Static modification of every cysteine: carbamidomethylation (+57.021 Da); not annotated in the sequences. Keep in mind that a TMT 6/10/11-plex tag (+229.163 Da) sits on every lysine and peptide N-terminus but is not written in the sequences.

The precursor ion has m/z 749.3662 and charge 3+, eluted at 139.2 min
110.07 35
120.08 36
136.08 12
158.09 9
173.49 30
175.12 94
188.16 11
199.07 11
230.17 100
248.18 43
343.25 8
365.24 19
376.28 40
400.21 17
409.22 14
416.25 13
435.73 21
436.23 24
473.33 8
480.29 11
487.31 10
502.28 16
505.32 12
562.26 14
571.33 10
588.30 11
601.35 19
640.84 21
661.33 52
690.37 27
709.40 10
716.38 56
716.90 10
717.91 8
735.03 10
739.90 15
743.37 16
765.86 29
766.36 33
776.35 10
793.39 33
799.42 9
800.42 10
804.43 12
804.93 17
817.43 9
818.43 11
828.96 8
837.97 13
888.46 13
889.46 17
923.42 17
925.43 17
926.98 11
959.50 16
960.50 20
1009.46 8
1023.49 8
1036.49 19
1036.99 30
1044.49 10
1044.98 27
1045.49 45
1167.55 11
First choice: no peptide assigned
Neutral mass: 2245.077 Da

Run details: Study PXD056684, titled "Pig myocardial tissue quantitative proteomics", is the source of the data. The origin of the sample is Sus scrofa domesticus. The sample: strain: Large White; material: myocardial tissue. The protease here was trypsin. Spectra were acquired by HCD fragmentation; the instrument was Orbitrap Fusion.